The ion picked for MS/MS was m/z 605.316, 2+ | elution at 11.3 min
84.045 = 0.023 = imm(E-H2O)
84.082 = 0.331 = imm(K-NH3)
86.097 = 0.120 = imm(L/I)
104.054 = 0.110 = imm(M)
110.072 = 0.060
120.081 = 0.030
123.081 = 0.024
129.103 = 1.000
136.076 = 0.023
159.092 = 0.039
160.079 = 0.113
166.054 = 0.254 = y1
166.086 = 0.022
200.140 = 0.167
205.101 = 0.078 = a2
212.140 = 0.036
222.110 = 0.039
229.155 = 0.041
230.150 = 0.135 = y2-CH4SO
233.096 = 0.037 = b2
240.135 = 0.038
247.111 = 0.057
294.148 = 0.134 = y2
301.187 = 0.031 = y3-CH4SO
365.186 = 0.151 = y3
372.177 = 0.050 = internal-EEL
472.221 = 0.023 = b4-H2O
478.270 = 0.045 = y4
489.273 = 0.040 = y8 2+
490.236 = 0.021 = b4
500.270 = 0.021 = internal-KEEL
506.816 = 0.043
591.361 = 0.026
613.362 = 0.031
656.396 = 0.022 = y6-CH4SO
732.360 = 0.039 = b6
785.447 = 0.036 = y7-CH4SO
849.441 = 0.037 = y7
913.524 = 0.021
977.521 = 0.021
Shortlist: {"MTKEELIAKM[+15.9949]": 0.99}
Mods: oxidation on M10; Calculated mass: 1208.6145 Da; Share of listed intensity explained: 49%; Bond coverage: 7 of 9; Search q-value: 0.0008; Source protein: HU, DNA-binding transcriptional regulator, beta subunit (hupB, A0A0K2G735); Residues: 1-10; Organism: Nitrospira moscoviensis; Observed mass: 1208.617 Da; Cleavage: one end was not made by the enzyme

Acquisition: The sample was taken from Nitrospira moscoviensis. The sample: strain: M-1; genome: NZ_CP011801.1; material: cells; medium: NOB mineral salts medium with nitrite; setting: membrane bioreactor, steady state; extract: membrane protein fraction (DDM solubilised). Protease for the digest: chymotrypsin. The mass spectrometer used for acquisition was Q Exactive.